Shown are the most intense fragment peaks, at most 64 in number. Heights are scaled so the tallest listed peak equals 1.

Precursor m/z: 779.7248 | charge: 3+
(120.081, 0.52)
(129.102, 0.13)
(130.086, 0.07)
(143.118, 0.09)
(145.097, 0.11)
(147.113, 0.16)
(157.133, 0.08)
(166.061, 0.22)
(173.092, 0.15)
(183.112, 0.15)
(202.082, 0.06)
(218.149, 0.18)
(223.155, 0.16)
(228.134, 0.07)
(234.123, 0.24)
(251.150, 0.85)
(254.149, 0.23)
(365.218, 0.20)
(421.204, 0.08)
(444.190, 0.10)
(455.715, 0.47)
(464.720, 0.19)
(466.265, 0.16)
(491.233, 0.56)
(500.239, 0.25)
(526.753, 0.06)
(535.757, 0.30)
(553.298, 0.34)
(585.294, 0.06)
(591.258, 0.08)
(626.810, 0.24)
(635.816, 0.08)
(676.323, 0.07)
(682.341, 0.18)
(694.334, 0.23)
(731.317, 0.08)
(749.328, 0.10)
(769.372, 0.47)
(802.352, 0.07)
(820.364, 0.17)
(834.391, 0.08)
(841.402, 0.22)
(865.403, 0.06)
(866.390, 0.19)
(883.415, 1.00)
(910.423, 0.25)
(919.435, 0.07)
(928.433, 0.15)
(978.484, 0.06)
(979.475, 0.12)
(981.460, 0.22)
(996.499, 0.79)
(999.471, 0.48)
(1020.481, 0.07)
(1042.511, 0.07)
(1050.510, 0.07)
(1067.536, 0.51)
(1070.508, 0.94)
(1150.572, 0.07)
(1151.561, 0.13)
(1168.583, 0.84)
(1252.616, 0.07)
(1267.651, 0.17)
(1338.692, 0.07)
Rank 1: LHPMSQFSAAVTALNSESTFAK
Estimated probability: 0.99
PTMs: none
Monoisotopic mass: 2336.1471 Da
Share of listed intensity explained: 90%
Cleavages seen: 17 of 21
Order not fixed by the main ion series: L1-H2, P3-Q6
Fragment assignments: F immonium = 120.081, y1-H2O = 129.102, y1-NH3 = 130.086, int. TA-CO = 145.097, y1 = 147.113, int. TA = 173.092, y3++ = 183.112, int. NS = 202.082, y2 = 218.149, a2 = 223.155, int. LN = 228.134, b2 = 251.150, y3 = 365.218, b7++ = 421.204, int. PMSQ = 444.190, b8-H2O++ = 455.715, b8++ = 464.720, y4 = 466.265, b9-H2O++ = 491.233, b9++ = 500.239, b10-H2O++ = 526.753, b10++ = 535.757, y5 = 553.298, b11++ = 585.294, int. PMSQF = 591.258, b12-H2O++ = 626.810, b12++ = 635.816, b6-H2O = 676.323, y6 = 682.341, b6 = 694.334, y7 = 769.372, b7 = 841.402, y8-H2O = 865.403, y8-NH3 = 866.390, y8 = 883.415, b8-H2O = 910.423, b8 = 928.433, y9-H2O = 978.484, y9-NH3 = 979.475, b9-H2O = 981.460, y9 = 996.499, b9 = 999.471, a10 = 1042.511, y10-NH3 = 1050.510, y10 = 1067.536, b10 = 1070.508, y11-H2O = 1150.572, b11-H2O = 1151.561, y11 = 1168.583, b12-H2O = 1252.616, y12 = 1267.651, y13 = 1338.692

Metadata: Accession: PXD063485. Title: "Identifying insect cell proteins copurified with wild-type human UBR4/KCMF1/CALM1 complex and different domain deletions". Sample species: Trichoplusia ni. Conditions of this sample: strain: High Five cells; material: purified recombinant human UBR4/KCMF1/CALM1 complex with copurified insect proteins; extract: HisTrap affinity and size-exclusion purification. Proteins were proteolysed with trypsin. The peptide ions were fragmented by HCD; the mass spectrometer was Orbitrap Exploris 480.